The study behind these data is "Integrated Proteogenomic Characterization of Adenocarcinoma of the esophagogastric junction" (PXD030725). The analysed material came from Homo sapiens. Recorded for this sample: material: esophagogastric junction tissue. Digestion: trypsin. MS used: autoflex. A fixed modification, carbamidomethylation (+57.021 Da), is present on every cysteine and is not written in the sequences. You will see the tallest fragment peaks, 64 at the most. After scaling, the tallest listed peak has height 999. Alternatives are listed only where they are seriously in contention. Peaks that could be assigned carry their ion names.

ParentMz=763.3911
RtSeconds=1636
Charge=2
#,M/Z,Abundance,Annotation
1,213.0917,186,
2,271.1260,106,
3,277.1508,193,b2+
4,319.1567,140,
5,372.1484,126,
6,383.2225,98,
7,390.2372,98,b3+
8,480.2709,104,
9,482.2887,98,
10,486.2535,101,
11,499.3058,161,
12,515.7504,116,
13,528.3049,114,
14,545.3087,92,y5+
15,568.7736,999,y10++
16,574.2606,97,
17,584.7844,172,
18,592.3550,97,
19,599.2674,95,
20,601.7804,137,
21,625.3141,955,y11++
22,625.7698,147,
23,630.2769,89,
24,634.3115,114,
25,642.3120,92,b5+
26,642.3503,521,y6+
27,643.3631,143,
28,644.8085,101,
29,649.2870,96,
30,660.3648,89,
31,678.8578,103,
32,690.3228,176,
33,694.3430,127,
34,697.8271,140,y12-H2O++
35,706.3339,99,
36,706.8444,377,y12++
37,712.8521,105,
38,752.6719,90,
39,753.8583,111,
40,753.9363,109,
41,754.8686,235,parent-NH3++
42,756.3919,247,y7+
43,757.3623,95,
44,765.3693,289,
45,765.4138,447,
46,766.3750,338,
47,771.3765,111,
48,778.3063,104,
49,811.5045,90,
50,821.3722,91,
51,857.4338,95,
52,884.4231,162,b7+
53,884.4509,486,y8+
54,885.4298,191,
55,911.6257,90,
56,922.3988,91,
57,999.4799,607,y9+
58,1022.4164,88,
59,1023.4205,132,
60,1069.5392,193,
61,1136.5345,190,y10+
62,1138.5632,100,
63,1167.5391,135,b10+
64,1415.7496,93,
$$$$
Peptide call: IYLHDQNPDAALR, probability 0.99
Mods: none
Molecular formula: C67H104N20O21
Calculated monoisotopic mass: 1524.7685 Da
Error: -0.6 ppm
Cleavages seen: 9 of 12
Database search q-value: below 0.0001
Protein: Coatomer subunit epsilon (COPE, O14579)
Residues: 126-138
Taxon: Homo sapiens
Observed mass: 1524.768 Da
Termini: one end was not made by the enzyme